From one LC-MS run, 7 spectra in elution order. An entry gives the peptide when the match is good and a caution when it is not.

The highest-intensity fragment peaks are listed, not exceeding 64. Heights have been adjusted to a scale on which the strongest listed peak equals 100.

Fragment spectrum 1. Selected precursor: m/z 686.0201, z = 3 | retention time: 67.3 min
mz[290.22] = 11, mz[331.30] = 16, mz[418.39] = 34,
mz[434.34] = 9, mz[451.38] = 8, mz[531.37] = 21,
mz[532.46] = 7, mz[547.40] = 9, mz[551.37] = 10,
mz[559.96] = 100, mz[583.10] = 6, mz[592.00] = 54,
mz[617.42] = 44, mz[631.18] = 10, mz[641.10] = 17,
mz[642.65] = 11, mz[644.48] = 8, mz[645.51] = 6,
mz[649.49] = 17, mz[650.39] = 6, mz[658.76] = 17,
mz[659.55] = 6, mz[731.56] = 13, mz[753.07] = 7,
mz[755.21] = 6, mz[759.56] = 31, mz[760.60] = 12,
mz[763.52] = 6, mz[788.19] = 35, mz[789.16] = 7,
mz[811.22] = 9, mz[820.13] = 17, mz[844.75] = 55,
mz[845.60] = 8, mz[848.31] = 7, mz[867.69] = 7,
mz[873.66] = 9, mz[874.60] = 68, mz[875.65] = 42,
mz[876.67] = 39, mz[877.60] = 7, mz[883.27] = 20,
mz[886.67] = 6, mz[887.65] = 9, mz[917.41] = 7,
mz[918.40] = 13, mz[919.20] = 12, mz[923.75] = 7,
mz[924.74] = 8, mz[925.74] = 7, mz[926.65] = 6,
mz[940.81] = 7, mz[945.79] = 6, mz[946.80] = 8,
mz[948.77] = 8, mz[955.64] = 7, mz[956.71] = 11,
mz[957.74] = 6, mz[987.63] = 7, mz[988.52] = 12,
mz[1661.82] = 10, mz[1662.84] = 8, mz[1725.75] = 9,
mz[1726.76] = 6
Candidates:
1. (itraq8)-LLLDDLGM(ox)NSW(diox)DRR 0.85
Formula: C80[13C]7H142N25[15N]O29S
Fragment ions: 331.30 (y2 +RR), 592.00 (y9++), 649.49 (y10++ +D), 763.52 (y12++ +LD), 820.13 (y13++ +L), 418.39 (b1 +(itraq8)-L), 531.37 (b2 +L), 759.56 (b4 +LD), 874.60 (b5 +D), 987.63 (b6 +L), 1725.75 (b12), 731.56 (a4), 644.48 (b3 or b9-H2O++), 532.46 (b2 isotope), 760.60 (b4 isotope), 875.65 (b5 isotope), 1726.76 (b12 isotope)

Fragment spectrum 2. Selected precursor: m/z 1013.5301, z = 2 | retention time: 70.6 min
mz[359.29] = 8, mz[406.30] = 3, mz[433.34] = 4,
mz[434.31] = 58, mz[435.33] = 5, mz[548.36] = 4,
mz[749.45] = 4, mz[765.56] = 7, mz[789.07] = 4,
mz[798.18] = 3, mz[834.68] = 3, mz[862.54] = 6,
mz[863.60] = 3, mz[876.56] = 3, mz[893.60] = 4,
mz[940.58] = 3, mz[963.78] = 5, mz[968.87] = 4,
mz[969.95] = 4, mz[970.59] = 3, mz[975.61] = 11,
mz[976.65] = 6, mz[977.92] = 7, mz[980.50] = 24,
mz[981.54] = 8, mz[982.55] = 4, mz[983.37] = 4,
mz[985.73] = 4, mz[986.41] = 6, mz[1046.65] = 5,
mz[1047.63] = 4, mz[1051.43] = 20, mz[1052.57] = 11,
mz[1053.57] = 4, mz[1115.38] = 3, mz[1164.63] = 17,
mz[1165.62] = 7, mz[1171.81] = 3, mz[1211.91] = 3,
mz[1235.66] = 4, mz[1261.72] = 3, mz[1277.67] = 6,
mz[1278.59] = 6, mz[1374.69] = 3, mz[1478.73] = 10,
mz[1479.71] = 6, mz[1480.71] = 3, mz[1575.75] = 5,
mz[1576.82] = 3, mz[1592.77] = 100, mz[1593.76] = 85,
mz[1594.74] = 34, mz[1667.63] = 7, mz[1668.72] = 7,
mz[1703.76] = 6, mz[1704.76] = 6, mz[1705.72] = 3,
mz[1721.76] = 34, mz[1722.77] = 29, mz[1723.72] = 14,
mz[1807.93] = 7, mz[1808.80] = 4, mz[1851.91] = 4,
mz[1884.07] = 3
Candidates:
1. (itraq8)-EPW(diox)LLASQYQDAIR 0.90
Formula: C84[13C]7H140N23[15N]O28
Fragment ions: 359.29 (y3 +AIR), 765.56 (y6 +YQD), 893.60 (y7 +Q), 980.50 (y8 +S), 1051.43 (y9 +A), 1164.63 (y10 +L), 1277.67 (y11 +L), 1592.77 (y13 +PW(diox)), 434.31 (b1 +(itraq8)-E), 749.45 (b3 +PW(diox)), 862.54 (b4 +L), 975.61 (b5 +L), 1046.65 (b6 +A), 1261.72 (b8 +SQ), 1851.91 (b13), 1478.73 (y12-NH3), 1575.75 (y13-NH3), 406.30 (a1), 435.33 (b1 isotope), 863.60 (b4 isotope), 976.65 (b5 isotope), 981.54 (y8 isotope), 1047.63 (b6 isotope), 1052.57 (y9 isotope), 1165.62 (y10 isotope), 1278.59 (y11 isotope), 1479.71 (y12-NH3 isotope), 1576.82 (y13-NH3 isotope), 1593.76 (y13 isotope)

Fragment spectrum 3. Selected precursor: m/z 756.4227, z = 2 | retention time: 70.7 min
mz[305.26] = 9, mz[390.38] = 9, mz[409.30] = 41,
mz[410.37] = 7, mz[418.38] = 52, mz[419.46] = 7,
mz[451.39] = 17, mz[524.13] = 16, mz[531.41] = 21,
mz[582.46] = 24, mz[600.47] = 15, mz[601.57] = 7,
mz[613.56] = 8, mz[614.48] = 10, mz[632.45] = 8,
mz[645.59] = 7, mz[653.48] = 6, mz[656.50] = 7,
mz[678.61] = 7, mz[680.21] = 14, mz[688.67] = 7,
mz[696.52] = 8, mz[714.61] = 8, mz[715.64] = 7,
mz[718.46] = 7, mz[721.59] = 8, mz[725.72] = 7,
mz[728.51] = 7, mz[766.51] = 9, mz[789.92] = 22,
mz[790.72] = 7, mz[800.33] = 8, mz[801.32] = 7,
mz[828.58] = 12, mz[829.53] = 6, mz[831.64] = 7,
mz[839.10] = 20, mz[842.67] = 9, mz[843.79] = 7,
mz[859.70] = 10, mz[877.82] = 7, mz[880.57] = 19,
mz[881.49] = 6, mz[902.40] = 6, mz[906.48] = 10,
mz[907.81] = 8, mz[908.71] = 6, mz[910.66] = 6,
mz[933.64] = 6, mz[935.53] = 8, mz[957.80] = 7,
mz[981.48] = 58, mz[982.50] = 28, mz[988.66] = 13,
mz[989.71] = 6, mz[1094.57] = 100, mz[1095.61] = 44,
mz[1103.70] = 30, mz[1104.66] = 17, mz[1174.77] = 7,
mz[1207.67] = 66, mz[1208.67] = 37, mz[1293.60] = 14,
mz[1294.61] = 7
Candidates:
1. (itraq8)-IITNLEN(deam)AYR 0.99
Formula: C60[13C]7H110N17[15N]O21
Fragment ions: 409.30 (y3 +AYR), 653.48 (y5 +EN(deam)), 766.51 (y6 +L), 880.57 (y7 +N), 981.48 (y8 +T), 1094.57 (y9 +I), 418.38 (b1 +(itraq8)-I), 531.41 (b2 +I), 632.45 (b3 +T), 859.70 (b5 +NL), 988.66 (b6 +E), 1103.70 (b7 +N(deam)), 1174.77 (b8 +A), 614.48 (b3-H2O), 728.51 (b4-H2O), 842.67 (b5-NH3), 390.38 (a1), 718.46 (a4), 831.64 (a5), 410.37 (y3 isotope), 419.46 (b1 isotope), 881.49 (y7 isotope), 982.50 (y8 isotope), 989.71 (b6 isotope), 1095.61 (y9 isotope), 1104.66 (b7 isotope)

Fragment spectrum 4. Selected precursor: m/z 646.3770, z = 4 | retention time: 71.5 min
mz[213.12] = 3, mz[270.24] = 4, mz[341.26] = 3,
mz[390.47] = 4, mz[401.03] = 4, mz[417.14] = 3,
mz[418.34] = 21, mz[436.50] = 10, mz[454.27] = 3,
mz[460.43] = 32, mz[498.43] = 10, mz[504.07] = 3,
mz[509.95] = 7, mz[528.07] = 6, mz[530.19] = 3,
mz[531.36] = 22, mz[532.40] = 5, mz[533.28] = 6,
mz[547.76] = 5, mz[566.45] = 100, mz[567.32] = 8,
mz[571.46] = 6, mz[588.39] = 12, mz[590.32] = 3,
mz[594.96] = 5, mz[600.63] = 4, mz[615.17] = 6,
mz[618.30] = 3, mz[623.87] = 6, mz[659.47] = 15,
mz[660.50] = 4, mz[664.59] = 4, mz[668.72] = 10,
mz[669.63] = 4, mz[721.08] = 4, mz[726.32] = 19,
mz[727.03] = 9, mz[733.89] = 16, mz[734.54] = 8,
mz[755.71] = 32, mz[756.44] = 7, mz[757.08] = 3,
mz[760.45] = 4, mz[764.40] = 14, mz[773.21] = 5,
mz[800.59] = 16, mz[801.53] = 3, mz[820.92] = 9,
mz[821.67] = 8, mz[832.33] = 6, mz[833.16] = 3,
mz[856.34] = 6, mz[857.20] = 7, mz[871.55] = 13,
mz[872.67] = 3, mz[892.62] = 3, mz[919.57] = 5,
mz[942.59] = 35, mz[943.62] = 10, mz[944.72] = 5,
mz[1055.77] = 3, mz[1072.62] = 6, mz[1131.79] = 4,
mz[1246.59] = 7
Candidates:
1. (itraq8)-LLGPDAAIN(-nh3)LADPDGALAK(itraq8)R 0.75
Fragment ions: 919.57 (y6), 460.43 (y6++), 1131.79 (y8 +PD), 566.45 (y8++), 623.87 (y9++ +D), 659.47 (y10++ +A), 764.40 (y12++ +N(-nh3)L), 820.92 (y13++ +I), 418.34 (b1 +(itraq8)-L), 531.36 (b2 +L), 588.39 (b3 +G), 800.59 (b5 +PD), 871.55 (b6 +A), 436.50 (b6++), 942.59 (b7 +A), 1055.77 (b8 +I), 668.72 (b11++ +N(-nh3)LA), 726.32 (b12++ +D), 755.71 (y12-H2O++), 532.40 (b2 isotope), 801.53 (b5 isotope), 872.67 (b6 isotope), 943.62 (b7 isotope)

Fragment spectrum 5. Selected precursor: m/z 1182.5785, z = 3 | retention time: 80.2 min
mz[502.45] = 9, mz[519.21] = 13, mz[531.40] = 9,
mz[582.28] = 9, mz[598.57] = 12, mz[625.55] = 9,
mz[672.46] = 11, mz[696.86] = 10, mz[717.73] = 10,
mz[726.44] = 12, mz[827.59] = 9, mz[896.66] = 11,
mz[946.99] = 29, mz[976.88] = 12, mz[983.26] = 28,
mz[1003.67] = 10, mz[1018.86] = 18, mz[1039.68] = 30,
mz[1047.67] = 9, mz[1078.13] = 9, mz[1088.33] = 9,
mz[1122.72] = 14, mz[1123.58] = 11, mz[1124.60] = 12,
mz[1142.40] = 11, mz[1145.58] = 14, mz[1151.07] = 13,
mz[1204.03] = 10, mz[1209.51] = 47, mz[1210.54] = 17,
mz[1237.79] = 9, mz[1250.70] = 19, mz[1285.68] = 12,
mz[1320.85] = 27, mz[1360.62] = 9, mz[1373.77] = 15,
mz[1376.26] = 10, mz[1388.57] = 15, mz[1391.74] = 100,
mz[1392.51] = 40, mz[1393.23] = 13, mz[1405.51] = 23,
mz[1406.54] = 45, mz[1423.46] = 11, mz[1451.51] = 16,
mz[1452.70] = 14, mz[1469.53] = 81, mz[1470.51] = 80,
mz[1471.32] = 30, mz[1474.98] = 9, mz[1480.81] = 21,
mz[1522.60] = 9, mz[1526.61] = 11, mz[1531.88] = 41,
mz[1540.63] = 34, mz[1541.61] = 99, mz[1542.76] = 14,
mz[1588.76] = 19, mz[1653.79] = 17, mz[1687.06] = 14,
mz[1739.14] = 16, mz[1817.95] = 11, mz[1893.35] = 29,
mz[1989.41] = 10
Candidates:
1. (itraq8)-TIVVSATASDAAPLQYLAPYSGC(cam)SM(ox)GEYFR 0.90
Formula: C150[13C]7H241N38[15N]O50S2
Fragment ions: 1122.72 (y9), 1209.51 (y10 +S), 1469.53 (y12 +PY), 1540.63 (y13 +A), 1653.79 (y14 +L), 827.59 (y14++), 1078.13 (y18++), 1285.68 (y23++), 519.21 (b2 +(itraq8)-TI), 1047.67 (b8), 625.55 (b10++ +SD), 1320.85 (b11 +A), 1391.74 (b12 +A), 946.99 (b16++), 1003.67 (b17++ +L), 1373.77 (b12-H2O), 1522.60 (y13-H2O or b27-H2O++), 1123.58 (y9 isotope), 1210.54 (y10 isotope), 1470.51 (y12 isotope)

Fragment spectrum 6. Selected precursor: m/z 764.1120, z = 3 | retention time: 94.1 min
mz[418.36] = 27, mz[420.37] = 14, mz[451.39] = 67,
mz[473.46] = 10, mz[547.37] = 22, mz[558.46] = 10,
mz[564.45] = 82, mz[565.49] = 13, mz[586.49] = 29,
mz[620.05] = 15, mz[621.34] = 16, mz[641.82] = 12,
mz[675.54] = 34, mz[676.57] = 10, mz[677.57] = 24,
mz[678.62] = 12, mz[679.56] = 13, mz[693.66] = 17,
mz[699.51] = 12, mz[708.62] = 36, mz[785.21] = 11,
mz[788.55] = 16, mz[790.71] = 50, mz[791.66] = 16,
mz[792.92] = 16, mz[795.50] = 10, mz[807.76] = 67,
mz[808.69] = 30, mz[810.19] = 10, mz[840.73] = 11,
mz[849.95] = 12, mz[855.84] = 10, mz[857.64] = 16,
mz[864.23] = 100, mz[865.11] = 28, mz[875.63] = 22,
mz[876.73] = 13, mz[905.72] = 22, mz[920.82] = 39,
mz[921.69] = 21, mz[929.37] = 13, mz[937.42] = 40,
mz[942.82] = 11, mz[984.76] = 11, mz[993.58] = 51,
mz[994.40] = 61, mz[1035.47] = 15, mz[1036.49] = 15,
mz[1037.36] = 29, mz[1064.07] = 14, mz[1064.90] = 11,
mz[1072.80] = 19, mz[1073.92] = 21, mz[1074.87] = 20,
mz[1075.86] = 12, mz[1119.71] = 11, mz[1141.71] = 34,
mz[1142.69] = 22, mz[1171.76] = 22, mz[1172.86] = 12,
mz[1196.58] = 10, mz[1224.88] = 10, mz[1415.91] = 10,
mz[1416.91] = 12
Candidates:
1. (itraq8)-IEQLSPFPFDLLLK(itraq8) and a sodium ion in place of a proton (+21.982 Da), position not fixed by the fragments 0.90
Fragment ions: 451.39 (y1 +K(itraq8)), 564.45 (y2 +L), 677.57 (y3 +L), 790.71 (y4 +L), 1171.76 (y7 +PFD(na)), 586.49 (y7++), 1415.91 (y9 +PF), 708.62 (y9++), 937.42 (y13++), 418.36 (b1 +(itraq8)-I), 547.37 (b2 +E), 675.54 (b3 +Q), 788.55 (b4 +L), 875.63 (b5 +S), 1119.71 (b7 +PF), 807.76 (b11++), 864.23 (b12++ +L), 920.82 (b13++ +L), 857.64 (b5-H2O), 565.49 (y2 isotope), 676.57 (b3 isotope), 678.62 (y3 isotope), 791.66 (y4 isotope), 876.73 (b5 isotope), 1172.86 (y7 isotope)

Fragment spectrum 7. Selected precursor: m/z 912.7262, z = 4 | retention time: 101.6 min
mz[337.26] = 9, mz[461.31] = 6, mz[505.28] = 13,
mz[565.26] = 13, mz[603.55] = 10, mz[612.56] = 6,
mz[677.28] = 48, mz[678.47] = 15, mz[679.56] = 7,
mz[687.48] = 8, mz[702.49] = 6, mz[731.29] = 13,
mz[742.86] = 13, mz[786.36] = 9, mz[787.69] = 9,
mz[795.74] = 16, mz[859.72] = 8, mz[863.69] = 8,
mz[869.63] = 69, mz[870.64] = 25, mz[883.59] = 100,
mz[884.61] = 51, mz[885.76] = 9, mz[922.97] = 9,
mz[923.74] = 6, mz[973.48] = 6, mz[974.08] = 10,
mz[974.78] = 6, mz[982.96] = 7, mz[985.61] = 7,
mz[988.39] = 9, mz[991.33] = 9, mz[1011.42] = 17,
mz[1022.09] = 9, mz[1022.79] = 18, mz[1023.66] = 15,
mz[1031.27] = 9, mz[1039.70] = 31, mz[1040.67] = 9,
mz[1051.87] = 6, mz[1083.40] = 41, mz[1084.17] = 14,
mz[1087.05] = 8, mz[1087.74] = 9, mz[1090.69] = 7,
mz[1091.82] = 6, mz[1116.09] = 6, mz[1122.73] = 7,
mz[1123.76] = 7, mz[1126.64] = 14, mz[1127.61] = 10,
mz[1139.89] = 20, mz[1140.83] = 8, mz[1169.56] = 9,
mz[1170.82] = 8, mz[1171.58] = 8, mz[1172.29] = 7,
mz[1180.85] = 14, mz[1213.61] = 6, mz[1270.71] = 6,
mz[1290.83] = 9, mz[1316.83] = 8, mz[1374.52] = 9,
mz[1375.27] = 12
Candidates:
1. (itraq8)-LYNLDVFQYELNNPM(ox)ALYGSVPVLLAHSF 0.75
2. (itraq8)-LYNLDVFQYELNNP(ox)MALYGSVPVLLAHSF 0.10
Fragment ions for the leading candidate: 461.31 (y4), 687.48 (y6 +LL), 786.36 (y7 +V), 883.59 (y8 +P), 1126.64 (y11 +GSV), 859.72 (y16++), 973.48 (y18++ +NN), 1022.79 (b6), 1169.56 (b7 +F), 1123.76 (b16++), 1374.52 (b21-H2O++), 884.61 (y8 isotope), 1127.61 (y11 isotope)

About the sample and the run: The specimen is from Rattus rattus. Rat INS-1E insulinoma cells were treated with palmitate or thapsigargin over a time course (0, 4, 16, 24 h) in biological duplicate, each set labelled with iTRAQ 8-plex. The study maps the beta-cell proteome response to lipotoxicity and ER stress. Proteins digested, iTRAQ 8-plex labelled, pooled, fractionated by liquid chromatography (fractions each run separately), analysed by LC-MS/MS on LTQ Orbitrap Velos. The sample: material: INS-1E insulinoma cells; strain: INS-1E. The digestion used trypsin. Instrument and fragmentation method: LTQ Orbitrap Velos, CID. Low-resolution MS/MS; allow 0.5 m/z on fragment masses.